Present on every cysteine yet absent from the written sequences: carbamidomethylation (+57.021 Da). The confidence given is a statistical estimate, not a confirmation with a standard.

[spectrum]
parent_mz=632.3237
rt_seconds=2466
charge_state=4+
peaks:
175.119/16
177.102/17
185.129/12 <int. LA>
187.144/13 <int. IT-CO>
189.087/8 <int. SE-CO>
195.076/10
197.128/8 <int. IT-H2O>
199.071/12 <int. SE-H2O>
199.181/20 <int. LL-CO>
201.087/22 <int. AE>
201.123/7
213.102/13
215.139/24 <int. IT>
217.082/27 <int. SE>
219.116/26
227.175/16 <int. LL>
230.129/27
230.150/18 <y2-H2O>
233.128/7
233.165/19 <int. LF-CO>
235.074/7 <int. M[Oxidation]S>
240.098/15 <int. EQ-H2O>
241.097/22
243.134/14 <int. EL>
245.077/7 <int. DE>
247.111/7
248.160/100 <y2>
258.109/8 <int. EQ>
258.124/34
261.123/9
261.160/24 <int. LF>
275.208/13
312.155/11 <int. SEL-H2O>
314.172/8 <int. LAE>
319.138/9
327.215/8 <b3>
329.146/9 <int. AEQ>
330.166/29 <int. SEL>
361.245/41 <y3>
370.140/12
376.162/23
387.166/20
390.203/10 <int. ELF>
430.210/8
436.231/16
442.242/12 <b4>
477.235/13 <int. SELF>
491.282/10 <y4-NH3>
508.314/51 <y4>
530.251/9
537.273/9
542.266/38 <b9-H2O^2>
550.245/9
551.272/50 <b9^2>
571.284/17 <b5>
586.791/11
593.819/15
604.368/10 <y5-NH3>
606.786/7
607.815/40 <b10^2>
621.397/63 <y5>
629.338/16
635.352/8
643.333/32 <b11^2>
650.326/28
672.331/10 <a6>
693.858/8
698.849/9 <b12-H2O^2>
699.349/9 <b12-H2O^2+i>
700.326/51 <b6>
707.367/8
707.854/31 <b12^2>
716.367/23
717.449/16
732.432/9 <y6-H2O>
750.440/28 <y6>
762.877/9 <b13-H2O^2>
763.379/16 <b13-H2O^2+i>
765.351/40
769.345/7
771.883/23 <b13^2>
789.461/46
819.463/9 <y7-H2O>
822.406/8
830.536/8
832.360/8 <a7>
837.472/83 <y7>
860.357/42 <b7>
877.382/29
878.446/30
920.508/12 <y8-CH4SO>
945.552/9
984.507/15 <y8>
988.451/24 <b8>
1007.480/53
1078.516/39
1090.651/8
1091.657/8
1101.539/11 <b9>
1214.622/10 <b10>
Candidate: GLRDEECKLLAEQM[Oxidation]SELFITK, secure, 99%
Modifications: oxidation on M14
Theoretical neutral mass: 2525.2506 Da
Mass error: +6.0 ppm
Explained intensity: 62%
From protein: Serine hydroxymethyltransferase (glyA, B5Y8G6)

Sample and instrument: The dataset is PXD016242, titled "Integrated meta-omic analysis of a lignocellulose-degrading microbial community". Conditions of this sample: organism: SEM1b microbial consortium (Ruminiclostridium thermocellum, Coprothermobacter proteolyticus, Methanothermobacter thermautotrophicus and others); material: cells from culture; medium: spruce cellulose medium; time: 23 h. Protease for the digest: trypsin. The instrument was Q Exactive, and the fragmentation method was HCD.